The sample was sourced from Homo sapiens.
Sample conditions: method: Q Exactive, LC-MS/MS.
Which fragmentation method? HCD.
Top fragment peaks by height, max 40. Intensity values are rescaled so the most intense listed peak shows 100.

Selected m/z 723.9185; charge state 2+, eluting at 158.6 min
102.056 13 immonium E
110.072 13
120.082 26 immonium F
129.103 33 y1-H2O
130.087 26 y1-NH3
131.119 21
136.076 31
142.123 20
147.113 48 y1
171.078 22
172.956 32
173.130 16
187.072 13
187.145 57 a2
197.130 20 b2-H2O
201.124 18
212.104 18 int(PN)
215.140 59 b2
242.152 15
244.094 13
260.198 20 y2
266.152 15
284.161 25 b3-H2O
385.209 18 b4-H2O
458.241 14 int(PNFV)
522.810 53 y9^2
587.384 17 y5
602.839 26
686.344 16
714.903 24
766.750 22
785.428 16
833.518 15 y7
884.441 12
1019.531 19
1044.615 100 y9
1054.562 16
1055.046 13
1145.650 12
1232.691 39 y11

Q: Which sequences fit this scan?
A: LTSTPNFVVEVIK 99%

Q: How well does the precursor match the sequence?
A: Referenced to the computed m/z of 723.9138, the error is +6.5 ppm.

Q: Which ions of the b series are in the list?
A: b2.